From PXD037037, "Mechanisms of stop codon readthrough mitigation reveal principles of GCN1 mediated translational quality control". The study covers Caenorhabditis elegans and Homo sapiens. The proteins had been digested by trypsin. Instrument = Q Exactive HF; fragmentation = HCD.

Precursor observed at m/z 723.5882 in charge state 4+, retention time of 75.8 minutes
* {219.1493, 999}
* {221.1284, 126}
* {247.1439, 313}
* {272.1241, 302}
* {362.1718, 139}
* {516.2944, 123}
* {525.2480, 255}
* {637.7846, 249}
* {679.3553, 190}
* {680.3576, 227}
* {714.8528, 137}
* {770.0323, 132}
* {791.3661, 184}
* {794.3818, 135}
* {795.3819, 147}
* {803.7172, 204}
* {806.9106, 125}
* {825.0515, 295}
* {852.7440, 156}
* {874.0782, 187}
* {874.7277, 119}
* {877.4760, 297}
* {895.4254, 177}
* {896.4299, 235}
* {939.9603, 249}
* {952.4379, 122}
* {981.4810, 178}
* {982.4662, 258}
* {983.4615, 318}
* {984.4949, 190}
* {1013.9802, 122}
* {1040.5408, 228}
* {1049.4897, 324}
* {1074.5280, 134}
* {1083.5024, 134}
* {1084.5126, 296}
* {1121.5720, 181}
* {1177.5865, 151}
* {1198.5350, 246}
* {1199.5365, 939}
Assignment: GDVFTC(+57.02)SVM(+15.99)HEALHNHYTQK(+58.01)SISR (very low, 35%); or something unlisted (medium, 65%)
Peak labels:
877.4760: y7
1040.5408: y8
1177.5865: y9
714.8528: y11^2
806.9106: y13^2
939.9603: y15^2
791.3661: y19^3
825.0515: y20^3
874.0782: y21^3
272.1241: b3
362.1718: int(DVF)